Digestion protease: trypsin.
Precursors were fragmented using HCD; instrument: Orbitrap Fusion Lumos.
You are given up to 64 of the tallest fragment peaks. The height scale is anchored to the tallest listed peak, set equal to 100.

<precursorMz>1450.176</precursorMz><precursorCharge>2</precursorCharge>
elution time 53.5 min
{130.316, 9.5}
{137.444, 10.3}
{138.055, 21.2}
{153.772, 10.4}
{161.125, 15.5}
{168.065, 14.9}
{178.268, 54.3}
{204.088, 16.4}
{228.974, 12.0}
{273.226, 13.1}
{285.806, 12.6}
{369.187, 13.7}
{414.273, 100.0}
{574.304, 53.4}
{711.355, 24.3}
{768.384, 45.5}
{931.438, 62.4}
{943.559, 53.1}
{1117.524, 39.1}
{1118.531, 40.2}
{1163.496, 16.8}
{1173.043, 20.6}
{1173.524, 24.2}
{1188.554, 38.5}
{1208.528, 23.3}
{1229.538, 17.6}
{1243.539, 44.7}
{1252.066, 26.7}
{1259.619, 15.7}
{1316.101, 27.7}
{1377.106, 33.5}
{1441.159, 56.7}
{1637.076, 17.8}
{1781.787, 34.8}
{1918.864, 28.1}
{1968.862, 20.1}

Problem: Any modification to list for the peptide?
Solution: Reportable modification: yes; carbamidomethylation on C16 and carbamidomethylation on C24.

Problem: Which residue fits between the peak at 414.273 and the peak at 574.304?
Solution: Observed difference: 160.031. Matching residue: cysteine (C) with carbamidomethylation. Residue mass: 160.031.

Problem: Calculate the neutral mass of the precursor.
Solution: 2898.337 Da, which is the difference m/z − 1.00728 multiplied by 2.

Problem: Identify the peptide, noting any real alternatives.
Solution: GPNGASAGVAAQHSQC(cam)FAAWYGHC(cam)PGLK [fairly high, 90%]

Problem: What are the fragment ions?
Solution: 414.273 = y4, 574.304 = y5, 711.355 = b9, 768.384 = y7, 931.438 = y8, 1117.524 = y9, 1118.531 = b13, 1163.496 = b23^2+, 1173.043 = y21^2+, 1188.554 = y10, 1243.539 = b24^2+, 1252.066 = y23^2+, 1259.619 = y11, 1316.101 = y25^2+, 1377.106 = b27^2+, 1441.159 = precursor-18^2+, 1781.787 = y15, 1918.864 = y16, 1968.862 = b20